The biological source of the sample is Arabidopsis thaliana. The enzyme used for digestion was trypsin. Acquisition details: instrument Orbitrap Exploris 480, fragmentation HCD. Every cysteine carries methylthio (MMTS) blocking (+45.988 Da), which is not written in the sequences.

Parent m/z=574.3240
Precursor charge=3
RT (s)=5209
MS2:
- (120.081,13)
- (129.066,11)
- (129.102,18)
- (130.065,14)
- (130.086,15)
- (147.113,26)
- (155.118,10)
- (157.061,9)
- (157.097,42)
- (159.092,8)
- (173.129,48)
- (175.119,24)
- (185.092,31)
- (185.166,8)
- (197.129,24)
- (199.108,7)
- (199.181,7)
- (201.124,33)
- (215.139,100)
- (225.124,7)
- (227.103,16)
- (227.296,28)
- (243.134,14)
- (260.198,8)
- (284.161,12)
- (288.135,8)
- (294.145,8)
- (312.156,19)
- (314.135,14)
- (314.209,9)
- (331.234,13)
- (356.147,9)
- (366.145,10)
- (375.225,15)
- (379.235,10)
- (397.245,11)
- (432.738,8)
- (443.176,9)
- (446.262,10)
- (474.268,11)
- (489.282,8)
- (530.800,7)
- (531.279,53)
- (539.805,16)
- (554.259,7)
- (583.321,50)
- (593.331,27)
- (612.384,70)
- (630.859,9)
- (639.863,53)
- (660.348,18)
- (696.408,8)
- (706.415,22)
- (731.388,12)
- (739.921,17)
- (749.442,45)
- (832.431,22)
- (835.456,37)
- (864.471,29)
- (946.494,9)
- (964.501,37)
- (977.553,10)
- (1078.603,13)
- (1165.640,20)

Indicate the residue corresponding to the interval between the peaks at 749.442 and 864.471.
They sit 115.029 apart, and that matches aspartate (D) (residue mass 115.027).

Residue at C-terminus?
Residue: arginine (R).

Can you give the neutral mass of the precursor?
First m/z − 1.00728, then × 3: 1719.950 Da.

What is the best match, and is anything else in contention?
EISILSTIDHPNIIR
ID confidence: near certain

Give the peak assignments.
int(IS-CO): 173.129
y1: 175.119
int(IS): 201.124
a2: 215.139
b2-H2O: 225.124
b2: 243.134
b3-H2O: 312.156
int(ISI): 314.209
y6 2+: 375.225
y7 2+: 432.738
y8 2+: 489.282
y9-H2O 2+: 530.800
y9 2+: 539.805
y10 2+: 583.321
y5: 612.384
y11-H2O 2+: 630.859
y11 2+: 639.863
y12 2+: 696.408
y13 2+: 739.921
y6: 749.442
y7: 864.471
y8: 977.553
y9: 1078.603
y10: 1165.640

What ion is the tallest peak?
m/z 215.139 is a2: the first 2 residues (EI), charge 1+, minus CO.

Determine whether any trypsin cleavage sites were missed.
None were missed.

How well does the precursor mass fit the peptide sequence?
The mass error is -1.0 ppm, as the calculated m/z is 574.3246.